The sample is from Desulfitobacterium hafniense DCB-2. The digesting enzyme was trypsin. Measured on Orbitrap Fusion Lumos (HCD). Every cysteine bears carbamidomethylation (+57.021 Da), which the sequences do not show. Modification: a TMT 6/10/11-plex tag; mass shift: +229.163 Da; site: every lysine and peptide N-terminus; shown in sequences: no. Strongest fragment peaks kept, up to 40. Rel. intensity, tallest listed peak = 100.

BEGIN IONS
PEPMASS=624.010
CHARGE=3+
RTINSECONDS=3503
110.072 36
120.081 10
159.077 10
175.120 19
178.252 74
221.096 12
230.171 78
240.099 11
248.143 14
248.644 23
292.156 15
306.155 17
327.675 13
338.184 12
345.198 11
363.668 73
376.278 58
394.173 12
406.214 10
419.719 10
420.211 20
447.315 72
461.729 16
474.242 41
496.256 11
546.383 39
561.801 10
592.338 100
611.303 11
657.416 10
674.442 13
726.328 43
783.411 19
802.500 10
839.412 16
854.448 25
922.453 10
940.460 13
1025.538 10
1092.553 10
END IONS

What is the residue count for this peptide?
12 amino acid residues.

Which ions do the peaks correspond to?
376.278: y1; 447.315: y2; 546.383: y3; 674.442: y4; 802.500: y5; 474.242: b2; 611.303: b3; 306.155: b3²⁺; 726.328: b4; 363.668: b4²⁺; 839.412: b5; 420.211: b5²⁺; 940.460: b6; 657.416: y4-NH3; 922.453: b6-H2O; 461.729: b6-H2O²⁺; 110.072: H immonium; 230.171: intact tag

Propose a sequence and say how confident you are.
EDHDLTQQQVAK [firm, 99%]

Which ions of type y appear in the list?
y1, y2, y3, y4 and y5.

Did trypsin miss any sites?
No missed sites.